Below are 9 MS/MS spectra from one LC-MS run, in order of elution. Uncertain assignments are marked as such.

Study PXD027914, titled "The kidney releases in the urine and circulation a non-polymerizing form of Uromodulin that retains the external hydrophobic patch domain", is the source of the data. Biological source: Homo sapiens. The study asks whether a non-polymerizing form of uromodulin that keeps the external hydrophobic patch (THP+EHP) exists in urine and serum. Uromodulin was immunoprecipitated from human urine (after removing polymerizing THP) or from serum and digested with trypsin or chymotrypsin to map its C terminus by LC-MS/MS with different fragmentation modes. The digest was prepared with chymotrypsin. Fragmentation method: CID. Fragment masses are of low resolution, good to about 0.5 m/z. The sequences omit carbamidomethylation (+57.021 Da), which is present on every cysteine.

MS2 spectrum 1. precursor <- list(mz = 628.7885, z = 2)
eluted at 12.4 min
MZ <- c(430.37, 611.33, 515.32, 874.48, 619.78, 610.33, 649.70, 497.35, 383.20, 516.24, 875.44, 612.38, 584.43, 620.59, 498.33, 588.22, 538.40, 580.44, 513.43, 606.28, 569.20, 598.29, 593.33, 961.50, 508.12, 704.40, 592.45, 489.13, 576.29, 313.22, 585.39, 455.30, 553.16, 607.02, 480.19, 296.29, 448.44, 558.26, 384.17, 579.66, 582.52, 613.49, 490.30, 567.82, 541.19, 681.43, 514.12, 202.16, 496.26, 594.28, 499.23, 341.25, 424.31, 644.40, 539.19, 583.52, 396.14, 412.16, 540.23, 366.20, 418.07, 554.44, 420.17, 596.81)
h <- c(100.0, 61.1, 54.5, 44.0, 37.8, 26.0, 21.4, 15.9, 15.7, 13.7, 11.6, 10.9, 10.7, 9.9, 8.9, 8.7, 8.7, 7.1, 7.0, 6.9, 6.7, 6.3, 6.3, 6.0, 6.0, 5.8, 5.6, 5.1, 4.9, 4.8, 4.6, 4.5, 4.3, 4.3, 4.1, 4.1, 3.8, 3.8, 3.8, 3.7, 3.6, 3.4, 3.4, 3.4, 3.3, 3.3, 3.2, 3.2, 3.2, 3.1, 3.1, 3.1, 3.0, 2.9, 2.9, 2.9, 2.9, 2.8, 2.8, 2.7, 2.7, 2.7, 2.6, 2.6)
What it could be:
* TCRASQGISNY [0.99]
Bond coverage: 6 of 10; Measured neutral mass: 1255.562 Da; Stretches of unproven order: T1-S5
Peak identities:
ion	m/z
y2	296.29
y3-NH3	366.20
y3	383.20
y3 iso1	384.17
y4	496.26
b10++	538.40
y5	553.16
b5-H2O	558.26
b5	576.29
precursor-H2O++	619.78
y6	681.43
b6	704.40
b8	874.48
b8 iso1	875.44
b9	961.50

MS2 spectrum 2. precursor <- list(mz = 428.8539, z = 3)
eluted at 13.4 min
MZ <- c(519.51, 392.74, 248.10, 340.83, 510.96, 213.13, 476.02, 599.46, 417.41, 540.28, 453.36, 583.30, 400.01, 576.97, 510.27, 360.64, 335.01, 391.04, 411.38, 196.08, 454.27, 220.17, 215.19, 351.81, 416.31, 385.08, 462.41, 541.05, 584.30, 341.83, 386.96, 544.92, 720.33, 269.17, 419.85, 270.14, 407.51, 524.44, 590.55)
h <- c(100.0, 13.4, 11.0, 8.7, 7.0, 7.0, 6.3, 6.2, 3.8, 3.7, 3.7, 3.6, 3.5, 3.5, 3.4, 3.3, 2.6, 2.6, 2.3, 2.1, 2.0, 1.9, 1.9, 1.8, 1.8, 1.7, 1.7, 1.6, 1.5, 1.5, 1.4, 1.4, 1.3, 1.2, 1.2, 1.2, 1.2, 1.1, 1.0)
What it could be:
* SCSVMHEALHN [0.99]
Bond coverage: 6 of 10; Measured neutral mass: 1283.540 Da; Stretches of unproven order: V4-M5, E7-H10
Peak identities:
ion	m/z
b2	248.10
b3	335.01
y9-H2O+++	340.83
y6++	360.64
y10+++	400.01
y8++	476.02
y9-H2O++	510.27
y9++	519.51
b10++	576.97
y5	583.30
y5 iso1	584.30
y10++	599.46

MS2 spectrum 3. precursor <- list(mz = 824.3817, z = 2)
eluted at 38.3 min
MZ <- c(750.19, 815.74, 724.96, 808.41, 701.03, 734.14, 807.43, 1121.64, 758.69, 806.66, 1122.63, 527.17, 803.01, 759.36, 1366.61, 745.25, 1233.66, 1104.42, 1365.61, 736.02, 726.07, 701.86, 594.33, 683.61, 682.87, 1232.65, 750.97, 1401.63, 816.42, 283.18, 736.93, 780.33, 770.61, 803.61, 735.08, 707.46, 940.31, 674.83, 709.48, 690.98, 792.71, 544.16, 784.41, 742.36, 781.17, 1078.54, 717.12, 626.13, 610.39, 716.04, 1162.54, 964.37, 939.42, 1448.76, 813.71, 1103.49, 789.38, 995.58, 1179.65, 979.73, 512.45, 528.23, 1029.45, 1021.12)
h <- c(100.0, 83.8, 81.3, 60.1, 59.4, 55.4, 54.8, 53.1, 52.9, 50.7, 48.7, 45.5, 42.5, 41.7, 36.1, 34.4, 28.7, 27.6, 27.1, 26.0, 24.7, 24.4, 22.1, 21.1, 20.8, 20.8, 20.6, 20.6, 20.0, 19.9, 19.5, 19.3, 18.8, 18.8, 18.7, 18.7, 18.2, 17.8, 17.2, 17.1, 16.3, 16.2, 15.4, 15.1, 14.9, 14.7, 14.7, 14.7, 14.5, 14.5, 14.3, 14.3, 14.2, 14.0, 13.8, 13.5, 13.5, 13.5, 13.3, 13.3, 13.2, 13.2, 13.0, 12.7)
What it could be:
* SCPAGERCSVQNGLL [0.45]
Measured neutral mass: 1646.749 Da
Peak identities:
ion	m/z
y5	544.16
y13++	701.03
precursor-H2O++	815.74
y9-NH3	1029.45
b10	1104.42
y11 or b11	1232.65

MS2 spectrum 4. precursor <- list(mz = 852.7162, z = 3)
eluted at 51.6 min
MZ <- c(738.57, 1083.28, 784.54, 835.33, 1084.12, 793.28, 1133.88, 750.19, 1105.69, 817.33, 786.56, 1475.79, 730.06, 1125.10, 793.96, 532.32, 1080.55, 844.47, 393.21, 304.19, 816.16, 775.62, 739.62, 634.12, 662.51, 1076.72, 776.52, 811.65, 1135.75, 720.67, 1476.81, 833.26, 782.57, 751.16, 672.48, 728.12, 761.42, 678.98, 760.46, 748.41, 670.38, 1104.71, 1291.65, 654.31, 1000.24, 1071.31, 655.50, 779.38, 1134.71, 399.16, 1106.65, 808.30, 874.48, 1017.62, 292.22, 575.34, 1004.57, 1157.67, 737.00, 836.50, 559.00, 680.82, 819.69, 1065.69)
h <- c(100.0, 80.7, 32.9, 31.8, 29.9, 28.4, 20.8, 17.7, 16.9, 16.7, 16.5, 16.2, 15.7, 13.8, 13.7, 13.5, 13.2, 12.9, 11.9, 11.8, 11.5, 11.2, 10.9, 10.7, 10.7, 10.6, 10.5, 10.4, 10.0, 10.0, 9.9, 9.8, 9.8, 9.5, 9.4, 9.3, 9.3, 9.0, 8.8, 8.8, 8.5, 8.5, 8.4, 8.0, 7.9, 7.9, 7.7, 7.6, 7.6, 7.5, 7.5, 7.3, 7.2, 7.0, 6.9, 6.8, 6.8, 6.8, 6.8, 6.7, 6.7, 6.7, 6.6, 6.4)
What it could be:
* TWTPSSGKSAVEGPPERDLCGCY with an M+2 precursor [0.90]
Bond coverage: 7 of 22; Protein's organism: Homo sapiens; Measured neutral mass: 2555.127 Da (M+2 peak); Stretches of unproven order: T1-W2, P4-E12, G13-D18, C22-Y23
Peak identities:
ion	m/z
y3	399.16
y4	559.00
y11++	662.51
y5	672.48
b21+++	738.57
a8	817.33
y20++	1083.28
y21-H2O++	1125.10
y21++	1133.88

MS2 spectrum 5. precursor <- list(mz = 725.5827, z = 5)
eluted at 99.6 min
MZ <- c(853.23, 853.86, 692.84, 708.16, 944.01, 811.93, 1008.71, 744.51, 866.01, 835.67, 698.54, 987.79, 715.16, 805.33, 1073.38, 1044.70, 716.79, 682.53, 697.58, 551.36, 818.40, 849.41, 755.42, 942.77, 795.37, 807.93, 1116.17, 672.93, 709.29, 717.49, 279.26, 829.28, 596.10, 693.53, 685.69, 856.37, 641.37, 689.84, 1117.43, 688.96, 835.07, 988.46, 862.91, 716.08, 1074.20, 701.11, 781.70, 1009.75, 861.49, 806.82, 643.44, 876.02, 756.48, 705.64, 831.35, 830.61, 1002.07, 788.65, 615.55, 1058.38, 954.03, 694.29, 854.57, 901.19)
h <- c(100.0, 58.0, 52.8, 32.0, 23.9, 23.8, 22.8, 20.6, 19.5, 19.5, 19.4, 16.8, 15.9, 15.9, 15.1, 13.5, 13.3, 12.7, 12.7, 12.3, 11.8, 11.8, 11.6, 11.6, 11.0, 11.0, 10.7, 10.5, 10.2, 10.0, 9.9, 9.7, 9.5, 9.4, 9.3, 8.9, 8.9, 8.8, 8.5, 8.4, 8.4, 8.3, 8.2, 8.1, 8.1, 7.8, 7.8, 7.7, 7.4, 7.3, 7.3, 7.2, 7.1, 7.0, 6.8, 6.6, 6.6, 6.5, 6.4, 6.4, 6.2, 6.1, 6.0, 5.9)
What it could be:
* SQADNTSKKVTVRPGESVMVN[Deamidated]ISAKAEMIGSKIF [0.80]
Measured neutral mass: 3622.877 Da
Peak identities:
ion	m/z
y2	279.26
y5	551.36
y12++	641.37
b19+++	672.93
b13++	708.16
y14++	755.42
y7	795.37
b27+++	944.01
b28+++	987.79
b19++	1008.71
b20++	1058.38
b31+++	1073.38

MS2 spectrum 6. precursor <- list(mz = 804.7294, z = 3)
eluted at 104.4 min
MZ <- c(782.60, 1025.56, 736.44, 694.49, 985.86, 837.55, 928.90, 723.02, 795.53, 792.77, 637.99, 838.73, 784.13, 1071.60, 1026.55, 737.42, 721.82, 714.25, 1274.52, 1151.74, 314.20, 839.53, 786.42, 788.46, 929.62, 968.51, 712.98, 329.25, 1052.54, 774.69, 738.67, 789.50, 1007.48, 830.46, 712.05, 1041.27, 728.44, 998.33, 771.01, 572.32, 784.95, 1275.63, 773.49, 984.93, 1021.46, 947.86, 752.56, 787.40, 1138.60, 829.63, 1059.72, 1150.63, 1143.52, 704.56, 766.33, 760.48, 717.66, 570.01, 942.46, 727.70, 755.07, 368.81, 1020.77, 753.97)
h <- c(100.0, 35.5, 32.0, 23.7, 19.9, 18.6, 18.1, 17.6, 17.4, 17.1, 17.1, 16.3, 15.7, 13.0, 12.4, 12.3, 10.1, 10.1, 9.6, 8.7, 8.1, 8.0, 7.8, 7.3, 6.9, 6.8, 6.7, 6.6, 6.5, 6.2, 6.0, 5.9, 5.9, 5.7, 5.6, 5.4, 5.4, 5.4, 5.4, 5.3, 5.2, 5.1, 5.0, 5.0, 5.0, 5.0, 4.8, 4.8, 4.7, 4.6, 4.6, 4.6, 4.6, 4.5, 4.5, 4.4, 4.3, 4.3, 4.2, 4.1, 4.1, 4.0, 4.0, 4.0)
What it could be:
* IVTPSGCGEQNMIGMTPTVIAVH [0.90]
Bond coverage: 7 of 22; Protein's organism: Homo sapiens; Measured neutral mass: 2411.166 Da; Stretches of unproven order: I1-T3, P4-N11, P17-H23
Peak identities:
ion	m/z
b3	314.20
y7++	368.81
y11++	570.01
b11++	572.32
b12++	637.99
b13++	694.49
b14++	723.02
y7	736.44
y7 iso1	737.42
b15++	788.46
y8	837.55
b18-H2O++	928.90
y9	968.51
y10	1025.56
y10 iso1	1026.55
y11	1138.60
b11	1143.52
b12	1274.52
b12 iso1	1275.63

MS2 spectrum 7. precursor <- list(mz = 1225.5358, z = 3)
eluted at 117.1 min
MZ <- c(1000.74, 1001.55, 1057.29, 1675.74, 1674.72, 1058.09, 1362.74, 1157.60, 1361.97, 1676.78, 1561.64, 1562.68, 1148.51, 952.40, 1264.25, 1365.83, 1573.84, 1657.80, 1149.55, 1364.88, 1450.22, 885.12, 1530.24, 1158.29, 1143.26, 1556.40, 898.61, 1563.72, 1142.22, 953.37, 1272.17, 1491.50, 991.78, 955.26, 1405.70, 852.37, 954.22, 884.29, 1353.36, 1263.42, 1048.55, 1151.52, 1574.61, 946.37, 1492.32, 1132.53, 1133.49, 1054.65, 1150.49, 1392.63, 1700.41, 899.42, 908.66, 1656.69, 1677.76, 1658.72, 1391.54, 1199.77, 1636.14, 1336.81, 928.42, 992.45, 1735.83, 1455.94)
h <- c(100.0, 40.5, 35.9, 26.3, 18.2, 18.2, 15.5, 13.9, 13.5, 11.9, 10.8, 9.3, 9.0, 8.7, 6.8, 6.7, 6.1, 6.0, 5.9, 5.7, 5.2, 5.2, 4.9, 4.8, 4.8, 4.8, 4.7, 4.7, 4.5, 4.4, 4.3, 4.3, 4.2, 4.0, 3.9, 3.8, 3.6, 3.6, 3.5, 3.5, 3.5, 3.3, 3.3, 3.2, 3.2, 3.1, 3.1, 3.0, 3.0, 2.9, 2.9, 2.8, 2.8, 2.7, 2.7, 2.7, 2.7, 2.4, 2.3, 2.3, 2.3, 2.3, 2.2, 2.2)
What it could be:
* VCTPASCGLGEVCGLLPSGQHGCQ[Deamidated]PVSTAECQAW [0.45]
* VCTPASCGLGEVCGLLPSGQ[Deamidated]HGCQPVSTAECQAW [0.40]
Protein's organism: Homo sapiens; Measured neutral mass: 3673.586 Da
Peak identities (top candidate):
ion	m/z
b9-H2O	928.42
b9	946.37
y8	952.40
y8 iso1	953.37
y18++	1000.74
y19++	1057.29
b11	1132.53
y10	1148.51
y10 iso1	1149.55
y23++	1272.17
y24++	1336.81
b26++	1361.97
b13	1391.54
b27++	1405.70
y27++	1450.22
y28++	1530.24
b30++	1556.40
b15	1561.64
b15 iso1	1562.68
y29++	1573.84
b16-H2O	1656.69
b16	1674.72
b33++	1735.83

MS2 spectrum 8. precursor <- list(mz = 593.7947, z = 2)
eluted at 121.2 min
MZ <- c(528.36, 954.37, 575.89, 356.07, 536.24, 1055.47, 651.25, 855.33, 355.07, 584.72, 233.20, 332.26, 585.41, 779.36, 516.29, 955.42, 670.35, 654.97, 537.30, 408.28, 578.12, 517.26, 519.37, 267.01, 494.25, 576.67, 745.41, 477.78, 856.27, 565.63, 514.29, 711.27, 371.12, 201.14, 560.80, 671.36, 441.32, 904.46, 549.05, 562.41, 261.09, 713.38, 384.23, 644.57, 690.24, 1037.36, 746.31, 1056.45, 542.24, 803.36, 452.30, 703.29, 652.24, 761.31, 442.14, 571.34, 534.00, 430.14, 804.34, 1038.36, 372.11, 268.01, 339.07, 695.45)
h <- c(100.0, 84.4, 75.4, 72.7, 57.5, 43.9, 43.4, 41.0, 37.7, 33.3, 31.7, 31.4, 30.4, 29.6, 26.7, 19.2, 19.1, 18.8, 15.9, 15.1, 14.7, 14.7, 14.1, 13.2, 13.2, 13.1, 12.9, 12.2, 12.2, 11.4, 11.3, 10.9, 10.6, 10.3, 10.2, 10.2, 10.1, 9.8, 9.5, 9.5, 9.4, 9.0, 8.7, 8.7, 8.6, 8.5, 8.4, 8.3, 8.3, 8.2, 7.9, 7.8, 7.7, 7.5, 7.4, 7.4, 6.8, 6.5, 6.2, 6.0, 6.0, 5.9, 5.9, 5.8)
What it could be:
* IFFQDGM[Oxidation]VTL [0.99]
Bond coverage: 6 of 9; Protein's organism: Homo sapiens; Measured neutral mass: 1185.575 Da; Stretches of unproven order: I1-F2, D5-M7
Peak identities:
ion	m/z
y2 or a2	233.20
b2	261.09
y3	332.26
b3	408.28
y5 or b4	536.24
precursor-H2O++	584.72
y6	651.25
y6 iso1	652.24
b6-H2O	690.24
y7-H2O	761.31
y7	779.36
b7	855.33
b7 iso1	856.27
b8	954.37
b8 iso1	955.42
b9-H2O	1037.36
b9	1055.47

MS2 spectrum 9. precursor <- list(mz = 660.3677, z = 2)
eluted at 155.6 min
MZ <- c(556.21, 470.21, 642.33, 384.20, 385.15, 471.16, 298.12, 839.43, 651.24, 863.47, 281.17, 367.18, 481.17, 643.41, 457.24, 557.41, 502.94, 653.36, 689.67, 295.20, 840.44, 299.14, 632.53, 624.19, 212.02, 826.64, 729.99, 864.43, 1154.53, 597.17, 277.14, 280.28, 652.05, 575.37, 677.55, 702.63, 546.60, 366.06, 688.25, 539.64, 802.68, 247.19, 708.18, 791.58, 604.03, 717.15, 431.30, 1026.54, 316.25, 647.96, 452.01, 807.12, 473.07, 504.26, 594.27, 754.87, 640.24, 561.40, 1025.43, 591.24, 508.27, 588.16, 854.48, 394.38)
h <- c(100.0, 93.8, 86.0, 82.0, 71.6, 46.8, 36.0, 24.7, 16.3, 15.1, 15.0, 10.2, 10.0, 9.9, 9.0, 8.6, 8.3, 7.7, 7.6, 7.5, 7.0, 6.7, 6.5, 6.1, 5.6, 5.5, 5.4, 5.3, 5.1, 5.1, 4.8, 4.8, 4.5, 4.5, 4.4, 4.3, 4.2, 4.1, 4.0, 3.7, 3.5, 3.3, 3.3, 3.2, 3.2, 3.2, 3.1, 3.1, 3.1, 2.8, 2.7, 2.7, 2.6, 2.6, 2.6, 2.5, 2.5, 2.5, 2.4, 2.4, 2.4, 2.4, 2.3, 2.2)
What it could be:
* FVPLPVSVSVEF [0.70]
Measured neutral mass: 1318.721 Da
Peak identities:
ion	m/z
b2	247.19
y2-H2O	277.14
y2	295.20
a3	316.25
b4	457.24
y4	481.17
precursor-H2O++	651.24
b6	653.36
b8	839.43
b8 iso1	840.44
y8	863.47
y8 iso1	864.43